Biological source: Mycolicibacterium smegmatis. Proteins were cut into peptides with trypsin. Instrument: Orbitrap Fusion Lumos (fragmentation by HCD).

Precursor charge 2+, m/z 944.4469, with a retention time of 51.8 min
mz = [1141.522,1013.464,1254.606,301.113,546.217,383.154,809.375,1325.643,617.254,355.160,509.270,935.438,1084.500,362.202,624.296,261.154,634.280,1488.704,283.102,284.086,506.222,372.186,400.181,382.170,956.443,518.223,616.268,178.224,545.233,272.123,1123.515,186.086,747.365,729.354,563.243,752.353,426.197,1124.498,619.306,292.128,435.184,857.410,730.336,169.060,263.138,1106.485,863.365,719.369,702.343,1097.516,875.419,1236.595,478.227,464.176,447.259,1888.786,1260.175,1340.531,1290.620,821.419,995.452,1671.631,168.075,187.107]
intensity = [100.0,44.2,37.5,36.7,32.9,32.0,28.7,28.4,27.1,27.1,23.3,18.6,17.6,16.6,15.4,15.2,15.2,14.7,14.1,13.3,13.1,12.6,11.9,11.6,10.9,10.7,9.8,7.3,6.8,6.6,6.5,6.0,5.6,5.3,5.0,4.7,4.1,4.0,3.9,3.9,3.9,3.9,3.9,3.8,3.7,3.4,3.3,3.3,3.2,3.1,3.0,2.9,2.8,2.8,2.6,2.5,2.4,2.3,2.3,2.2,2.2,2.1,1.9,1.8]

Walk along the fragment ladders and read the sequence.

The precursor at m/z 944.4469, charge 2+, has a neutral mass of 1886.879 Da.

Reading the y ions from the C-terminus, with water plus a proton (19.018) as the start:
y(n) 261.154: +242.136 = a gap that may be E + L/I, or K + N (this step gives no order)
y(n) 362.202: +101.048 = T
y(n) 509.270: +147.068 = F
y(n) 624.296: +115.026 = D
y(n) 752.353: +128.057 = Q
y(n) 809.375: +57.022 = G
y(n) 956.443: +147.068 = F
y(n) 1013.464: +57.021 = G
y(n) 1084.500: +71.036 = A
y(n) 1141.522: +57.022 = G
y(n) 1254.606: +113.084 = L/I
y(n) 1325.643: +71.037 = A
y(n) 1488.704: +163.061 = Y
From the final y ion to the whole peptide (MH+): 399.18 = a gap, not read here

Start at 1.007 (a proton) and follow the b series from the N-terminus:
b2 186.086: +185.079 = a gap that may be A + N, or G + Q (this step gives no order)
b3 301.113: +115.027 = D
b4 400.181: +99.068 = V
b5 563.243: +163.062 = Y
b6 634.280: +71.037 = A
b7 747.365: +113.085 = L/I
b(n) 875.419: +128.054 = a gap that may be Q, or A + G (this step gives no order)

From these steps alone: {185.079}DVYALGAGFGQDFT{242.136}. L stands for leucine or isoleucine, which have the same mass.

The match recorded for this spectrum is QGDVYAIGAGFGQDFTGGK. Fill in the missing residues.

QG weighs 185.080, for the gap of 185.079.
GGK weighs 242.138, for the gap of 242.136.
Peptide mass: 1886.880 Da (calculated).

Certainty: near certain
Interpreted peaks:
b2-18	168.075
b2-17	169.060
b2	186.086
y2-17	187.107
y3	261.154
internal VY	263.138
internal GDV	272.123
b3-18	283.102
b3-17	284.086
b3	301.113
y4	362.202
a4	372.186
b4-18	382.170
b4-17	383.154
b4	400.181
internal GDVY	435.184
internal VYAI	447.259
y5	509.270
b5-18	545.233
b5-17	546.217
b5	563.243
b6-18	616.268
b6-17	617.254
y6	624.296
b6	634.280
a7	719.369
b7-18	729.354
b7-17	730.336
b7	747.365
y7	752.353
y8	809.375
b9-18	857.410
b9	875.419
prec-18(2+)	935.438
y9	956.443
y10-18	995.452
y10	1013.464
y11	1084.500
y12-18	1123.515
y12-17	1124.498
y12	1141.522
y13-18	1236.595
y13	1254.606
y14	1325.643
y15	1488.704